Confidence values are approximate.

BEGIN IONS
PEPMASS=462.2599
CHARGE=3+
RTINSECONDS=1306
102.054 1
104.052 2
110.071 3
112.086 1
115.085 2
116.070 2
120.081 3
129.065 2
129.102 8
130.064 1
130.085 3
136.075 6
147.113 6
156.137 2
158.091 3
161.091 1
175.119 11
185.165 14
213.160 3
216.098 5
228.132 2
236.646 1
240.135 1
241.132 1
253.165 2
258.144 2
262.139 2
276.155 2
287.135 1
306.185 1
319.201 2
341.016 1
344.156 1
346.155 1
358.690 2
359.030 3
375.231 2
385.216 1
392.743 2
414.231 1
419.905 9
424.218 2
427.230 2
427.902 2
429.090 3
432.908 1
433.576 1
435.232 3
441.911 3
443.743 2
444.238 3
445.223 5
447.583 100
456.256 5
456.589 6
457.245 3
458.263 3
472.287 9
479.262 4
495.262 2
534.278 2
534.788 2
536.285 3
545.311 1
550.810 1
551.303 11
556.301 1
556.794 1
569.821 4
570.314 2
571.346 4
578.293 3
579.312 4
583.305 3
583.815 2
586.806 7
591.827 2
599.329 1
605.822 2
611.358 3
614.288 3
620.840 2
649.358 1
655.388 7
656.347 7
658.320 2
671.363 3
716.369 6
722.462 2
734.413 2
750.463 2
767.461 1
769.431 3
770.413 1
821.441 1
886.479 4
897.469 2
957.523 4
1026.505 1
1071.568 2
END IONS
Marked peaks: 102.054 (E immonium), 110.071 (H immonium), 120.081 (F immonium), 129.102 (y1-H2O), 130.085 (y1-NH3), 147.113 (y1), 185.165 (a2), 213.160 (b2), 258.144 (y2-H2O), 276.155 (y2), 287.135 (int(TNA)), 344.156 (int(TNAG)), 358.690 (y6++), 375.231 (y3), 435.232 (y8-NH3++), 443.743 (y8++), 456.256 (parent-H2O+++), 456.589 (parent-NH3+++), 479.262 (y9++), 536.285 (y10++), 556.301 (b6), 578.293 (y11-NH3++), 579.312 (y5), 586.806 (y11++), 716.369 (y6), 886.479 (y8), 957.523 (y9), 1071.568 (y10)
Ranked matches: {"VITNAGLHGFVEK": "99%"}
Mods: none
Elemental formula: C63H101N17O18
Mass error: +4.9 ppm
Matched intensity: 27%
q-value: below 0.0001
From protein: Sec translocon accessory complex subunit YajC (Amuc_0275, B2UMR1)
Precursor neutral mass: 1383.758 Da
Order taken from the database: V1-I2, G9-F10

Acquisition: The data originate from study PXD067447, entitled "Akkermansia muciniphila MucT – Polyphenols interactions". Taxonomy: Akkermansia muciniphila ATCC BAA-835. The sample: strain: MucT (ATCC BAA-835); material: cells; medium: basal medium; treatment: vehicle control; time: 12 h. Protease for the digest: trypsin. The instrument in this experiment was Orbitrap Exploris 480; ions were fragmented by HCD.